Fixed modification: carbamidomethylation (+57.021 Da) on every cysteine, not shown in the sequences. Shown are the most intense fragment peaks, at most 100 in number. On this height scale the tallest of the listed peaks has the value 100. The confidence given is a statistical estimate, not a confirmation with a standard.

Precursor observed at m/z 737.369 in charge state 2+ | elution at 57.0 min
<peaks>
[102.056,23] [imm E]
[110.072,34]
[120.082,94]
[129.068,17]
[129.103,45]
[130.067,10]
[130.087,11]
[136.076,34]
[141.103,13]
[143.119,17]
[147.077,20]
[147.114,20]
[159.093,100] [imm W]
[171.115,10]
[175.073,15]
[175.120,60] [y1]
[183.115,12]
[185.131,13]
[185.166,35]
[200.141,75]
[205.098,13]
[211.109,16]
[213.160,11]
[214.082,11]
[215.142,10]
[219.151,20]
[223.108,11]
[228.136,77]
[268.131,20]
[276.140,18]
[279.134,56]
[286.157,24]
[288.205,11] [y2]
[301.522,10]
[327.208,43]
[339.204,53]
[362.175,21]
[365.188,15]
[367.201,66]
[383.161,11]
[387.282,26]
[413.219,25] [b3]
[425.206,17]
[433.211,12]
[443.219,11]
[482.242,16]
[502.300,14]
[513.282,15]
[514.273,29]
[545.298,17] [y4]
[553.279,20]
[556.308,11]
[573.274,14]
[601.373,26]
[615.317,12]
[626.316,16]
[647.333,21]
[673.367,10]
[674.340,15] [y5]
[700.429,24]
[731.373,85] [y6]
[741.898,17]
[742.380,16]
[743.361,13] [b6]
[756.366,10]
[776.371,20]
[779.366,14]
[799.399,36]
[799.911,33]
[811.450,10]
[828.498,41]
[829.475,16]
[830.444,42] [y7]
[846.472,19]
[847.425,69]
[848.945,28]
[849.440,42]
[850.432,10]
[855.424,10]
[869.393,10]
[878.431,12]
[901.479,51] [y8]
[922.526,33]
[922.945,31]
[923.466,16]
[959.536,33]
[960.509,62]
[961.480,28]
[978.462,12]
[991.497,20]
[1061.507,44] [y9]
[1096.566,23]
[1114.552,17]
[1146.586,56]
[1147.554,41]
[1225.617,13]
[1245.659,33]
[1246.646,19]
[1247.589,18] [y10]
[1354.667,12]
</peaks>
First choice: (fo)-VVWCAVGEQELR
Confidence: fairly high
Lower-ranked matches: none in contention
Modified residues: formylation on the N-terminus
Chemical formula: C64H100N18O20S
Theoretical neutral mass: 1472.7082 Da
Explained intensity: 19%
Species: Homo sapiens
Measured neutral mass: 1472.723 Da

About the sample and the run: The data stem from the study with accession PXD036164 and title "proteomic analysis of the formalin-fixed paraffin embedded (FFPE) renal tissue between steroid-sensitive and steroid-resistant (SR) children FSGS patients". The sample comes from Homo sapiens. The sample: material: kidney biopsy, formalin-fixed paraffin-embedded; clinical group: focal segmental glomerulosclerosis (children). Digestion was done with trypsin. Tandem mass spectra were obtained on Q Exactive HF by means of HCD fragmentation.